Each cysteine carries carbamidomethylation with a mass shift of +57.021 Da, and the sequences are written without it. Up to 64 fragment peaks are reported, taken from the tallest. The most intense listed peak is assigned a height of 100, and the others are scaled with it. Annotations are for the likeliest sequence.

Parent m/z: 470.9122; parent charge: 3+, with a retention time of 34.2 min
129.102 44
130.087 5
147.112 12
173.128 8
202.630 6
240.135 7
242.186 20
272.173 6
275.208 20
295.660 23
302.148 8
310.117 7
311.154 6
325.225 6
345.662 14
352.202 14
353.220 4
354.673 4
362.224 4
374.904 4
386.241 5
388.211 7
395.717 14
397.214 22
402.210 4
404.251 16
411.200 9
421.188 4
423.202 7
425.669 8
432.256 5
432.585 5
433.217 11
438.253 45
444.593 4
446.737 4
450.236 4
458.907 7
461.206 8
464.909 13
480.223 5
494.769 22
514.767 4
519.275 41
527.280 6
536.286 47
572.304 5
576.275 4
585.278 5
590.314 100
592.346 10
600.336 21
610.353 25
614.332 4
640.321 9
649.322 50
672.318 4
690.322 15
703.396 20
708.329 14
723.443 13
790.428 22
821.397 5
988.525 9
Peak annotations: 129.102 (y1-H2O+), 130.087 (y1-NH3+), 147.112 (y1+), 202.630 (y3++), 242.186 (b2+), 275.208 (y2+), 295.660 (y5++), 302.148 (b5-H2O++), 310.117 (internal-KT(ph)), 311.154 (b5++), 325.225 (b3-H3PO4+), 345.662 (b6-H2O++), 352.202 (y6++), 354.673 (b6++), 362.224 (b7-H3PO4++), 386.241 (y3-H2O+), 395.717 (y7++), 402.210 (b7-H2O++), 404.251 (y3+), 423.202 (b3+), 433.217 (y11+++), 438.253 (precursor-H3PO4+++), 446.737 (b8++), 464.909 (precursor-H2O+++), 494.769 (y9++), 519.275 (y4+), 536.286 (y10-H3PO4++), 572.304 (y5-H2O+), 576.275 (y10-H2O++), 585.278 (y10++), 590.314 (y5+), 600.336 (y11-H3PO4++), 610.353 (b6-H3PO4+), 640.321 (y11-H2O++), 649.322 (y11++), 690.322 (b6-H2O+), 703.396 (y6+), 708.329 (b6+), 723.443 (b7-H3PO4+), 790.428 (y7+), 988.525 (y9+)
Proposed peptides:
#1 IKT(ph)PTSLADEKK (prob. 99%)
Mods: phosphorylation on T3
Calculated monoisotopic mass: 1409.7167 Da
Mass error: -1.4 ppm
Intensity explained: 83%
Bond coverage: 10 of 11
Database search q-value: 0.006
Order not shown by the fragments: P4-T5

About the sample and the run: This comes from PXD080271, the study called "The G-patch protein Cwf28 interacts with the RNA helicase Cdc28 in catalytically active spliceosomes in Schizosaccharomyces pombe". The origin of the sample is Schizosaccharomyces pombe. The study asks which proteins associate with the essential fission yeast G-patch protein Cwf28, to place it within the spliceosome. Native Cwf28-containing complexes were isolated by tandem affinity purification from a TAP-tagged strain and identified by LC-MS/MS. Two biological replicates were each measured in technical duplicate, with no control pulldown. Conditions of this sample: strain: h- cwf28-TAP::KanMX4; genotype: Cwf28 C-terminally TAP-tagged; material: tandem affinity purification eluate from cells; treatment: bait: Cwf28-TAP; medium: YE + 5S, 32 °C; extract: tandem affinity purification, tryptic digest. The proteins had been digested by trypsin. The peptide ions were fragmented by HCD; the mass spectrometer was LTQ Orbitrap Elite.